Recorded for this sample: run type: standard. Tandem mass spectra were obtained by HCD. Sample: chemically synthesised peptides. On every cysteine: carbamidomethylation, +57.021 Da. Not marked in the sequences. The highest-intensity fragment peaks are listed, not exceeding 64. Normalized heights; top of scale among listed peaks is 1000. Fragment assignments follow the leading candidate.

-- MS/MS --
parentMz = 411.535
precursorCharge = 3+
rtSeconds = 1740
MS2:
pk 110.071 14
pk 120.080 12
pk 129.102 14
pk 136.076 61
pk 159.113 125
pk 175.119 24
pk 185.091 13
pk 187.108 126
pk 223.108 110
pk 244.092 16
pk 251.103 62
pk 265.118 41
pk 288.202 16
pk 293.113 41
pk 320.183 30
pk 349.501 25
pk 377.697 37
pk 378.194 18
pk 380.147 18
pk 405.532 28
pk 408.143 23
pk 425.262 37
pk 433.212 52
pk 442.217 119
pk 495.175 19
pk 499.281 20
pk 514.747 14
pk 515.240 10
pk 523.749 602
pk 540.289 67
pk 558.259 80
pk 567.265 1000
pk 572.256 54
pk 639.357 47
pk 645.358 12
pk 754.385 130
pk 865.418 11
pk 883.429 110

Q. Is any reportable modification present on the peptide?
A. No modifications to list.

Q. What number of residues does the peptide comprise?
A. A total of 10 residues.

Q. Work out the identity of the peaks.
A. 175.119: y1 +R, 288.202: y2 +L, 425.262: y3 +H, 540.289: y4 +D, 639.357: y5 +V, 320.183: y5 2+, 754.385: y6 +D, 377.697: y6 2+, 883.429: y7 +E, 442.217: y7 2+, 523.749: y8 2+ +Y, 349.501: y8 3+, 567.265: y9 2+ +S, 187.108: b2 +VS, 865.418: y7-H2O, 433.212: y7-H2O 2+, 514.747: y8-H2O 2+, 515.240: y8-NH3 2+, 558.259: y9-H2O 2+, 159.113: a2, 405.532: p-H2O 3+, 223.108: int. SY-CO, 251.103: int. SY, 265.118: int. YE-CO, 293.113: int. YE, 380.147: int. SYE, 408.143: int. YED, 495.175: int. SYED, 110.071: H immonium, 136.076: Y immonium

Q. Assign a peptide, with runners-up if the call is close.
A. VSYEDVDHLR - 99%